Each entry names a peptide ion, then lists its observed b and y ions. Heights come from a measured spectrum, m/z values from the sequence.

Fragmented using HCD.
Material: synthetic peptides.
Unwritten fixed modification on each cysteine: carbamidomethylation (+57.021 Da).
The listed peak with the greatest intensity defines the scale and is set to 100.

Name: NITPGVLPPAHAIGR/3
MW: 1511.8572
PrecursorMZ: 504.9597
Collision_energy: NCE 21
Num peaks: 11
228.134 30 b2
232.140 1 y2
329.182 21 b3
409.735 12 y8^2+
466.277 6 y9^2+
544.322 7 y11^2+
592.849 100 y12^2+
643.372 62 y13^2+
721.410 2 y7
818.463 23 y8
931.547 5 y9

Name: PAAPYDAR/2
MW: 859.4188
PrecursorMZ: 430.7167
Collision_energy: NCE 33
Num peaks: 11
169.097 98 b2
175.119 20 y1
240.134 45 b3
246.156 99 y2
311.153 23 y5^2+
337.187 3 b4
361.183 8 y3
524.246 11 y4
621.299 100 y5
692.336 65 y6
763.373 70 y7

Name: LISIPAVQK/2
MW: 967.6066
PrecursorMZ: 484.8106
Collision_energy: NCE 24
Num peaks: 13
147.113 4 y1
227.175 32 b2
271.668 2 y5^2+
275.171 3 y2
314.207 11 b3
374.240 1 y3
427.292 2 b4
428.269 1 y8^2+
445.277 1 y4
542.330 54 y5
655.414 5 y6
742.446 100 y7
855.530 4 y8

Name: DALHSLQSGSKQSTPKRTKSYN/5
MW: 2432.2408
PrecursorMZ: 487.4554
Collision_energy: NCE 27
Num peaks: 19
133.061 24 y1
187.071 15 b2
319.169 2 b6^2+
383.198 2 b7^2+
418.214 3 b12^3+
426.714 2 b8^2+
437.214 3 b4
480.907 9 b14^3+
497.277 10 y8^2+
524.246 8 b5
527.950 14 y14^3+
547.801 8 y9^2+
556.960 100 y15^3+
591.317 6 y10^2+
599.646 8 y16^3+
637.330 13 b6
637.341 13 y17^3+
655.347 9 y11^2+
666.352 20 y18^3+

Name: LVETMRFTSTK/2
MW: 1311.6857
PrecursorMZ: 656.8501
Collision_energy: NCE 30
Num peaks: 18
147.113 47 y1
213.160 47 b2
248.160 17 y2
335.193 12 y3
342.202 6 b3
486.253 16 y8^2+
550.774 46 y9^2+
583.309 5 y5
600.308 54 y10^2+
730.392 4 b6
739.410 5 y6
870.450 12 y7
971.498 25 y8
978.508 16 b8
1065.540 18 b9
1100.541 100 y9
1166.587 21 b10
1199.609 11 y10

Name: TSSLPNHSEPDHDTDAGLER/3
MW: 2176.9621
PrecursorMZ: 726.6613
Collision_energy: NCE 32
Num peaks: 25
175.119 12 y1
189.087 14 b2
276.119 19 b3
474.267 5 y4
507.236 19 y9^2+
545.304 35 y5
564.749 6 y10^2+
613.276 20 y11^2+
660.331 11 y6
721.313 15 y13^2+
737.358 4 b7
761.379 27 y7
789.843 22 y14^2+
846.864 11 y15^2+
876.406 27 y8
895.390 100 y16^2+
951.932 7 y17^2+
953.432 8 b9
995.448 17 y18^2+
1013.465 13 y9
1038.964 4 y19^2+
1165.512 7 b11
1225.544 29 y11
1354.587 6 y12
1441.619 7 y13

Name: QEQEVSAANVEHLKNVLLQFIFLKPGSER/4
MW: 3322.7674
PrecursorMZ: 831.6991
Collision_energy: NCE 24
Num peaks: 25
175.119 5 y1
258.108 41 b2
337.185 2 y6^2+
386.167 10 b3
467.261 2 y8^2+
515.210 9 b4
545.268 18 y5
597.338 3 y10^2+
614.278 12 b5
661.367 2 y11^2+
673.363 7 y6
713.753 5 y18^3+
756.767 5 y19^3+
782.392 3 b14^2+
786.447 4 y7
797.760 3 b21^3+
851.483 21 y22^3+
875.162 23 y23^3+
881.007 4 y15^2+
904.173 100 y24^3+
933.515 8 y8
937.196 34 y25^3+
945.054 3 y16^2+
980.210 20 y26^3+
1022.896 27 y27^3+

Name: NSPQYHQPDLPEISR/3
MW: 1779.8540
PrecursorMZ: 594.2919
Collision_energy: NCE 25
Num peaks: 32
175.119 1 y1
202.082 22 b2
262.151 1 y2
299.135 1 b3
301.169 20 y5^2+
357.711 2 y6^2+
364.162 1 b6^2+
375.235 2 y3
427.194 1 b4
428.191 1 b7^2+
463.751 7 y8^2+
504.278 3 y4
527.780 1 y9^2+
534.231 2 b9^2+
590.257 1 b5
590.773 3 b10^2+
596.309 2 y10^2+
601.330 32 y5
677.841 6 y11^2+
714.414 7 y6
727.316 1 b6
741.870 3 y12^2+
790.397 100 y13^2+
829.441 1 y7
833.913 3 y14^2+
855.374 2 b7
926.494 13 y8
1054.553 2 y9
1067.454 1 b9
1180.538 2 b10
1191.612 1 y10
1354.675 1 y11